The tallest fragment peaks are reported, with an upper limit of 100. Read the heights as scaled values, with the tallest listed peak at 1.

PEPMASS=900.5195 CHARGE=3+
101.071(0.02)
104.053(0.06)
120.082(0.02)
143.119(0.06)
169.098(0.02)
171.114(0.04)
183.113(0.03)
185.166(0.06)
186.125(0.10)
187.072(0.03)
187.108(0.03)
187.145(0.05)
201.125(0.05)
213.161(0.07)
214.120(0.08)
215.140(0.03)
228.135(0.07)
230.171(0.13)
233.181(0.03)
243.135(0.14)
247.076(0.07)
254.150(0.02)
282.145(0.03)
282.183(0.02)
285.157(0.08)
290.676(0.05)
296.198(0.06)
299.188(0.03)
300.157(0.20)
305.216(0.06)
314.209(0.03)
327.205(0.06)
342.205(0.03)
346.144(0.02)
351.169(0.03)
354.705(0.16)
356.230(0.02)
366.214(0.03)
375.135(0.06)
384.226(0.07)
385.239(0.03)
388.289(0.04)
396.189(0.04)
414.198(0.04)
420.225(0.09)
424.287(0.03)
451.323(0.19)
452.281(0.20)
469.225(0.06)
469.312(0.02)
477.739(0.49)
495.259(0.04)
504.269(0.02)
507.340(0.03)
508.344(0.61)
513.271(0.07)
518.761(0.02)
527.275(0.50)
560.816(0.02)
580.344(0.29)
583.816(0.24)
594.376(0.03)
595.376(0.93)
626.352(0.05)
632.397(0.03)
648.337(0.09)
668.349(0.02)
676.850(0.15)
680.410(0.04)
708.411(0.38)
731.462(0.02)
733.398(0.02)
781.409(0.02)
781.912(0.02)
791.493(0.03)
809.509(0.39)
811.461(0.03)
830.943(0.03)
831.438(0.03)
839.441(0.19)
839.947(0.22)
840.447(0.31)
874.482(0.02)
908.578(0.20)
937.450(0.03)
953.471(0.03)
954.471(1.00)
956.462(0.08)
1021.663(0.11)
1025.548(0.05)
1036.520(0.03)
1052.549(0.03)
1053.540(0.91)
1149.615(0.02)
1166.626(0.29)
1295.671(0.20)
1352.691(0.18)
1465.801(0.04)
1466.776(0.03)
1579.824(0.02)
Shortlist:
1) [+304.2071]-FQQMDVLEGLNVLVTISGK[+304.2071], probability 99%
Monoisotopic mass: 2698.5225 Da
Error: +5.3 ppm
Intensity explained: 66%
Measured neutral mass: 2698.537 Da
Residues the ladder does not order: Q3-M4, L10-N11, T15-I16
Peak identities: Q immonium at 101.071, M immonium at 104.053, F immonium at 120.082, internal GL-CO at 143.119, internal GL at 171.114, internal VT-H2O at 183.113, internal VL-CO at 185.166, internal NV-CO at 186.125, internal EG at 187.072, internal TI-CO at 187.145, internal VT at 201.125, internal VL at 213.161, internal NV at 214.120, internal TI at 215.140, internal LN at 228.135, internal LE at 243.135, internal MD at 247.076, internal LEG-H2O at 282.145, internal GLN at 285.157, internal LVT-H2O at 296.198, internal LEG at 300.157, whole tag at 305.216, internal LVT at 314.209, internal LNV at 327.205, internal VLE at 342.205, internal MDV at 346.144, internal QMD at 375.135, internal GLNV at 384.226, internal EGLN at 414.198, a1 at 424.287, y1 at 451.323, b1 at 452.281, y2 at 508.344, b2 at 580.344, y3 at 595.376, a3 at 680.410, y5-H2O at 791.493, y5 at 809.509, b4 at 839.441, y6 at 908.578, b5-NH3 at 937.450, b5 at 954.471, y7 at 1021.663, a6 at 1025.548, b6-NH3 at 1036.520, b6 at 1053.540, b7 at 1166.626, b8 at 1295.671, b9 at 1352.691, b11 at 1579.824

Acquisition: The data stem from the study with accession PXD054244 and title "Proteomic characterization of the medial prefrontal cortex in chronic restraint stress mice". Sample species: Mus musculus. Sample conditions: material: medial prefrontal cortex. Protein digestion was performed with trypsin. Measured on Orbitrap Fusion Lumos.